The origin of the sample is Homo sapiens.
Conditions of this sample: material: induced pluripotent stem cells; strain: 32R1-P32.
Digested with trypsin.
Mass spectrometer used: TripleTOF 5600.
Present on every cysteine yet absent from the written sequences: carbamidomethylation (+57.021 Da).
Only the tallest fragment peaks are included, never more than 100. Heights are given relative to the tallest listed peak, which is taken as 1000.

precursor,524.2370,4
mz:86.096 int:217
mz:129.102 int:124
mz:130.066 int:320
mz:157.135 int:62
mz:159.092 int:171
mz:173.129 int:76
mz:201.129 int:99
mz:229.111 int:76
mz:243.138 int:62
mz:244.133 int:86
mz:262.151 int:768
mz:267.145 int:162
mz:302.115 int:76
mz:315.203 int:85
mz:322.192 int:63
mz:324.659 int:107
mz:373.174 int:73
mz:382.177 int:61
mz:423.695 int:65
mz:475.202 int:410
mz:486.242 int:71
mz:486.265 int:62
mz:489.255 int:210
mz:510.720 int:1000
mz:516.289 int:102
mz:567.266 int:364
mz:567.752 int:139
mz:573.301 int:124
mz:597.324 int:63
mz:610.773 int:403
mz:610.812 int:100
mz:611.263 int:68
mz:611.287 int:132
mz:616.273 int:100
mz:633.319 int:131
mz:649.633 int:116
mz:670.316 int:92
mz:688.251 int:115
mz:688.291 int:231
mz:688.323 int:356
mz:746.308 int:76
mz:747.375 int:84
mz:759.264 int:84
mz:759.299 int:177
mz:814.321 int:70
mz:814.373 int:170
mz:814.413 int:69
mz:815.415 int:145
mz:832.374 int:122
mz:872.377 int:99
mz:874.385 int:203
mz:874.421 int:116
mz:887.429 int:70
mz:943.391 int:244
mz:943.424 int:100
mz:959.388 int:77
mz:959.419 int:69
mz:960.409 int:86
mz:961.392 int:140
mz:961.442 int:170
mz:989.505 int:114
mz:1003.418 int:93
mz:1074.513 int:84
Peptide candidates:
1) KDELSDWSLAGEDDRDSR | 99%
Matched intensity: 55%
Cleavages seen: 14 of 17
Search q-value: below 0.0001
Species: Homo sapiens
Neutral mass: 2092.919 Da
Residues the ladder does not order: K1-D2, G11-E12, R15-D16
Annotated peaks:
  86.096 immonium L/I
  159.092 immonium W
  244.133 b2
  262.151 y2
  267.145 y4++
  302.115 int(DW)
  324.659 y5++
  373.174 b3
  382.177 y6++
  475.202 y8++
  486.265 b4
  510.720 y9++
  567.266 y10++
  573.301 b5
  610.773 y11++
  670.316 b6-H2O
  688.323 b6
  746.308 y6-NH3
  874.385 b7
  943.424 b8-H2O
  960.409 b17++
  961.442 b8
  1003.418 y9-NH3
  1074.513 b9